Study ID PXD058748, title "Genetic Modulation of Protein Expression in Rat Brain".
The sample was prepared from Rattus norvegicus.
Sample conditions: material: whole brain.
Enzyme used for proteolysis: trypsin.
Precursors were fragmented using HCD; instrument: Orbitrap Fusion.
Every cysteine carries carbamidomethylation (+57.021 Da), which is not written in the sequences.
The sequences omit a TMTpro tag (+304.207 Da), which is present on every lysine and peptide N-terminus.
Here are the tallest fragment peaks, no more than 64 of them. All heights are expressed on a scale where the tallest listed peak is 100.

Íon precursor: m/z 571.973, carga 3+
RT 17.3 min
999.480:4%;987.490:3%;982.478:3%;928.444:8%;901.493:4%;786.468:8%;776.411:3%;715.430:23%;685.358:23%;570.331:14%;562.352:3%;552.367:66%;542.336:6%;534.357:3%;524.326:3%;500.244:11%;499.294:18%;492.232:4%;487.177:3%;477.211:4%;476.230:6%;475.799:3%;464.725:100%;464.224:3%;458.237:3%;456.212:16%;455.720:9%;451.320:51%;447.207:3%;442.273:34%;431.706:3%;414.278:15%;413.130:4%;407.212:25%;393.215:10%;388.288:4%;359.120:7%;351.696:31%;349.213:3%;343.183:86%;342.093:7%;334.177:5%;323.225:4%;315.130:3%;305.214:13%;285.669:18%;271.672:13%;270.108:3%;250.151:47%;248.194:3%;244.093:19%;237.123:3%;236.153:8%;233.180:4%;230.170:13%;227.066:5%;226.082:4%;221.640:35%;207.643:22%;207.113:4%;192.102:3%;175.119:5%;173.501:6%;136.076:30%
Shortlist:
  HGADQDAYTK (high)
Modifications: only the fixed ones
Chemical formula: C62[13C]14H118N16[15N]4O24
Explained intensity: 78%
Cleavages seen: 9 of 9
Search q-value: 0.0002
Neutral mass: 1712.897 Da
Peaks accounted for: 464.73 = b6²⁺ | 343.18 = b4²⁺ | 552.37 = y2 | 451.32 = y1 | 250.15 = b2²⁺ | 221.64 = b1²⁺ | 442.27 = b1 | 136.08 = imm Y | 407.21 = b5²⁺ | 715.43 = y3 | 685.36 = b4 | 244.09 = internal DQ | 285.67 = b3²⁺ | 499.29 = b2 | 456.21 = b6-NH3²⁺ | 414.28 = a1 | 570.33 = b3 | 305.21 = cleaved tag | 500.24 = b7²⁺ | 455.72 = b6-H2O²⁺ | 928.44 = b6 | 786.47 = y4 | 359.12 = internal DQD | 542.34 = a3 | 334.18 = b4-H2O²⁺ | 901.49 = y5 | 999.48 = b7 | 315.13 = internal ADQ | 349.21 = y3-H2O²⁺ | 534.36 = y2-H2O